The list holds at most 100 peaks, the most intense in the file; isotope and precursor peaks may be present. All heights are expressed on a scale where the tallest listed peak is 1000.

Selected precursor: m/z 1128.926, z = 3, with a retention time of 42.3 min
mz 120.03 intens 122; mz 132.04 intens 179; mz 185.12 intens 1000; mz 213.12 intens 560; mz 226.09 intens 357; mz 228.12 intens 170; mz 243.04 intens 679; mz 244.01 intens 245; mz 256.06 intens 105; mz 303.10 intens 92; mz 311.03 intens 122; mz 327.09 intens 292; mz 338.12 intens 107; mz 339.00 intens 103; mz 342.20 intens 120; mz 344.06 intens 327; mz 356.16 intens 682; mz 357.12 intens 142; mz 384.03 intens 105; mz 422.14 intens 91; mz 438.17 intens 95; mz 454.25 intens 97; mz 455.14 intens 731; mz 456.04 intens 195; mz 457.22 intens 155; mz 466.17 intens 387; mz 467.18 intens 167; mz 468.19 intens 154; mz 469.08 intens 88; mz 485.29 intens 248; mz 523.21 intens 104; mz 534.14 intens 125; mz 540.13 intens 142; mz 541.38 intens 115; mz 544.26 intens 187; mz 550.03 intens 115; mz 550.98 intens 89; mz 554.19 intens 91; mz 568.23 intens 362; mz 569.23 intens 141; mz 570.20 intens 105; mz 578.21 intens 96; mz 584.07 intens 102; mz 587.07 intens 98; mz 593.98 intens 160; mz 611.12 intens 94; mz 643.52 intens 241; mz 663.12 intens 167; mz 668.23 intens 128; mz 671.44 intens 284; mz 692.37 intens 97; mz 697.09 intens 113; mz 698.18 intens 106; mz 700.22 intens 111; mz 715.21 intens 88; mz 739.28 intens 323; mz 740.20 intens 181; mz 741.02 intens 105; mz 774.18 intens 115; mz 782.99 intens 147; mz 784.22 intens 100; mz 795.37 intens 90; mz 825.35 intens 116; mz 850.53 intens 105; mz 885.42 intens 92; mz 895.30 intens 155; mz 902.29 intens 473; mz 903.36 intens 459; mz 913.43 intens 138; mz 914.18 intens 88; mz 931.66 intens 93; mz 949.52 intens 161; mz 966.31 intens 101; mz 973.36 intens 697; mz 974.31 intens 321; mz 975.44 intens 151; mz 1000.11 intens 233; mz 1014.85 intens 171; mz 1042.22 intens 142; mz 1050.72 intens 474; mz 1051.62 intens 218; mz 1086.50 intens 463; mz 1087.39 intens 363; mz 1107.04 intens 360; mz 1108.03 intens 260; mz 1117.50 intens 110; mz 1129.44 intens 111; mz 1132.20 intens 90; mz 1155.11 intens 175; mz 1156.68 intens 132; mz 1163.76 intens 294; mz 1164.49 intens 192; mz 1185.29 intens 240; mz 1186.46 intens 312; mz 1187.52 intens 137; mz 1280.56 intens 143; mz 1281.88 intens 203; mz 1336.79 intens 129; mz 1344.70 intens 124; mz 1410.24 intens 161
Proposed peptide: VINQLEQSFLLTTAENELGVVIAYASDYRK
Certainty: 0.99
Molecular formula: C152H242N38O49; Theoretical neutral mass: 3383.7613 Da; Matched intensity: 45%; Observed mass: 3383.756 Da; Order not fixed by the main ion series: V1-I2, S8-F9, E15-L18, G19-V21, S26-D27, R29-K30
Fragment matches: 120.03 immonium F; 185.12 a(2); 213.12 b(2); 303.10 y(2); 327.09 b(3); 438.17 b(4)-NH3; 455.14 b(4); 456.04 b(4) iso1; 466.17 y(3); 467.18 y(3) iso1; 568.23 b(5); 569.23 b(5) iso1; 668.23 y(5); 671.44 y(12)^2; 739.28 y(6); 740.20 y(6) iso1; 825.35 b(7); 902.29 y(7); 914.18 y(16)^2; 949.52 y(17)^2; 973.36 y(8); 974.31 y(8) iso1; 1000.11 y(18)^2; 1050.72 y(19)^2; 1086.50 y(9); 1087.39 y(9) iso1; 1107.04 y(20)^2; 1163.76 y(21)^2; 1280.56 y(23)^2; 1344.70 y(24)^2

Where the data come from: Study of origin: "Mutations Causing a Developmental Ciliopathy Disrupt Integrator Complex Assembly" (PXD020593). The study's record names Drosophila melanogaster and Homo sapiens. Experimental condition: strain: S2. Enzyme used for proteolysis: trypsin. The instrument was Orbitrap Fusion. Fragment masses are of low resolution, good to about 0.5 m/z.